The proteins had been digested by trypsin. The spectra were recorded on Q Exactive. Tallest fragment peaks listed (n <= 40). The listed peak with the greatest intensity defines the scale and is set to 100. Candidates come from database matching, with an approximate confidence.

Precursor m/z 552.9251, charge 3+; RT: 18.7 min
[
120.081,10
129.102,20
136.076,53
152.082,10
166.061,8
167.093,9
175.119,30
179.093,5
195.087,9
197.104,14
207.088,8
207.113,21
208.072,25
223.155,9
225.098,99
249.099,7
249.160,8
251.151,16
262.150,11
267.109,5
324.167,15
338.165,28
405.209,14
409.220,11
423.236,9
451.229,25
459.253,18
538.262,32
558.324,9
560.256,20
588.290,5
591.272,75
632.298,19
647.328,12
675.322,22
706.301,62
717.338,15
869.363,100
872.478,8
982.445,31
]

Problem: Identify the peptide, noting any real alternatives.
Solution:
1) SHLAEHLYDGETER (99%)

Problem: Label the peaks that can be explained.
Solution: immonium Y at 136.076, y1 at 175.119, a2 at 197.104, b2-H2O at 207.088, int(HL-CO) at 223.155, b2 at 225.098, int(EH-H2O) at 249.099, int(HL) at 251.151, int(EH) at 267.109, b6++ at 338.165, y3 at 405.209, b4 at 409.220, int(HLAE) at 451.229, b5 at 538.262, y9++ at 560.256, y5 at 591.272, a6 at 647.328, b6 at 675.322, y6 at 706.301, y7 at 869.363, y8 at 982.445